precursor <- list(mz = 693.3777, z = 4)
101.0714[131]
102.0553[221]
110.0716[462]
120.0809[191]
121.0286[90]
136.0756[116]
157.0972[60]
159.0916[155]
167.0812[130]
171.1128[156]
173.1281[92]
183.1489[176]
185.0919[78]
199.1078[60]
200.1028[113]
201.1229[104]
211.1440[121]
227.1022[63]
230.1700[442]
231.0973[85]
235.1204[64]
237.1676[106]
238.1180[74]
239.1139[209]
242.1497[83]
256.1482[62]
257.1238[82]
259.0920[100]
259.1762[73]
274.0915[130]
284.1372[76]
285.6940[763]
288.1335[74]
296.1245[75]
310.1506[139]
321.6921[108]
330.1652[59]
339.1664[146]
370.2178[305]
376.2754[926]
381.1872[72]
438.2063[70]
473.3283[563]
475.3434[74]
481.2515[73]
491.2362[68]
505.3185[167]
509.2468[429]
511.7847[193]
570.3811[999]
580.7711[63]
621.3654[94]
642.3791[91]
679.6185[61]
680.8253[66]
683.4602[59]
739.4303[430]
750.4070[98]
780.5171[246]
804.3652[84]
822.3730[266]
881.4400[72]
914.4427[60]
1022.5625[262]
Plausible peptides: {"THAAGAPSEPSATVTVEELAAPLPPK(+229.16)": "very likely"}
Formula: C120[13C]4H201N30[15N]O40 | Matched intensity: 67% | Bond coverage: 11 of 25 | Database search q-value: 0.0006 | Neutral mass: 2769.482 Da | Residues whose order the peaks leave open: T1-H2, P7-E9, P10-A21
Assigned peaks: 376.28 [y_1], 473.33 [y_2], 237.17 [y_2++], 570.38 [y_3], 285.69 [y_3++], 683.46 [y_4], 780.52 [y_5], 239.11 [b_2], 310.15 [b_3], 381.19 [b_4], 438.21 [b_5], 509.25 [b_6], 822.37 [b_9], 491.24 [b_6-H2O], 804.37 [b_9-H2O], 580.77 [b_13-H2O++], 680.83 [b_15-H2O++], 481.25 [a_6], 157.10 [internal PS-CO], 167.08 [internal PS-H2O], 173.13 [internal TV-CO], 183.15 [internal PL-CO], 185.09 [internal PS], 199.11 [internal EP-CO], 200.10 [internal AAG], 201.12 [internal TV], 211.14 [internal PL], 227.10 [internal EP], 231.10 [internal EE-CO], 259.09 [internal EE], 330.17 [internal TVE], 102.06 [imm E], 110.07 [imm H], 230.17 [cleaved tag]

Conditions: Taxon: Canis lupus familiaris. Cerebrospinal fluid proteomes of healthy dogs, dogs with idiopathic epilepsy with or without antiepileptic medication, and dogs with seizures due to structural brain abnormalities were compared. Individual samples were TMT-labelled and multiplexed with a pooled internal standard. Recorded for this sample: material: cerebrospinal fluid. Cleaved with trypsin. Analysis was carried out on Q Exactive Plus.